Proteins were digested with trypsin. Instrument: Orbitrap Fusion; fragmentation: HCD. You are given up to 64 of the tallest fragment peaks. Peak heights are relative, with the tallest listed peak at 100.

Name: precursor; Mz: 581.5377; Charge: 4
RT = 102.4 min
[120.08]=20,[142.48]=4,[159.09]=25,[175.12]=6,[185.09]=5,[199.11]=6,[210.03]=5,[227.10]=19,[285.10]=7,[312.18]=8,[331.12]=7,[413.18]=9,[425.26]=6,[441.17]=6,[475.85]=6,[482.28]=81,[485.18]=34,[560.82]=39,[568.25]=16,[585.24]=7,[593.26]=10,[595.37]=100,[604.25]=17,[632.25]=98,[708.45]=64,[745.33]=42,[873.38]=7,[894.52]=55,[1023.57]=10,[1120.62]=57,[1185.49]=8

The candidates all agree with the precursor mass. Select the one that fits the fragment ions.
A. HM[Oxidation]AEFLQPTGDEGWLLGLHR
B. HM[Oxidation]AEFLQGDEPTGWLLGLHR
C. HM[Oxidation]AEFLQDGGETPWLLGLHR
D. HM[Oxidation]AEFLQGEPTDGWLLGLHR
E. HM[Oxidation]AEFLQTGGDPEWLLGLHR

E, namely HM[Oxidation]AEFLQTGGDPEWLLGLHR.

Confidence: fairly high
Assignments:
  120.08 Imm-F
  159.09 Imm-W
  175.12 y1
  199.11 internal-PE-CO
  227.10 internal-PE
  285.10 b2
  312.18 y2
  331.12 internal-TGGD
  413.18 internal-PEW
  425.26 y3
  482.28 y4
  485.18 b4
  560.82 y9(2+)
  568.25 b5-CH4SO
  593.26 b11-H2O(2+)
  595.37 y5
  604.25 a5
  632.25 b5
  708.45 y6
  745.33 b6
  873.38 b7
  894.52 y7
  1023.57 y8
  1120.62 y9
  1185.49 b11-H2O